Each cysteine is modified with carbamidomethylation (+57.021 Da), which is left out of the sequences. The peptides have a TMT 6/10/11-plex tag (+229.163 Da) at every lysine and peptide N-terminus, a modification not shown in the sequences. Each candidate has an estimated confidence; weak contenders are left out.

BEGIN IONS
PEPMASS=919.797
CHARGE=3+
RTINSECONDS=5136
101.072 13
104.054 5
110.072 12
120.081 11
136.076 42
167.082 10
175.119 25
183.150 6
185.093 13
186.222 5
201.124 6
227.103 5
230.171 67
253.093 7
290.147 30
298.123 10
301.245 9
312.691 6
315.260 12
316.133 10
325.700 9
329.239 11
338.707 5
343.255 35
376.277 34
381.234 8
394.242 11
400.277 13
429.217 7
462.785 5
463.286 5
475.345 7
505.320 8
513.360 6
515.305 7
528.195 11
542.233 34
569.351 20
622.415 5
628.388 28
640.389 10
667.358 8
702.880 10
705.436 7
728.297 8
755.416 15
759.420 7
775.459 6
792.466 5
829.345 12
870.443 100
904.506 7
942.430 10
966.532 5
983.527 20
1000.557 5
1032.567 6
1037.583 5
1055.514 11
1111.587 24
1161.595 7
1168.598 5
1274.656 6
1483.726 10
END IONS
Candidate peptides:
1) LPEADDIQYPSMLLLTADHDDR (prob. 0.99)
Calculated monoisotopic mass: 2756.3530 Da; Cleavages seen: 16 of 21; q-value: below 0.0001; Species: Mus musculus; Precursor neutral mass: 2756.369 Da
Assignments:
imm. Q	101.072
imm. M	104.054
imm. H	110.072
imm. Y	136.076
internal-PS-H2O	167.082
y1	175.119
internal-PS	185.093
internal-PE	227.103
tag ion	230.171
internal-DH	253.093
y2	290.147
internal-PSM-H2O	298.123
a1	315.260
internal-PSM	316.133
b1	343.255
internal-PSML	429.217
internal-PEADD	528.195
y4	542.233
b3	569.351
b4	640.389
y6	728.297
b5	755.416
y7	829.345
b6	870.443
y8	942.430
b7	983.527
y9	1055.514
b8	1111.587
y10	1168.598
b9	1274.656
y13	1483.726

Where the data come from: Species of origin: Mus musculus. Conditions of this sample: material: skeletal muscle. enzyme=trypsin. The instrument was Q Exactive HF.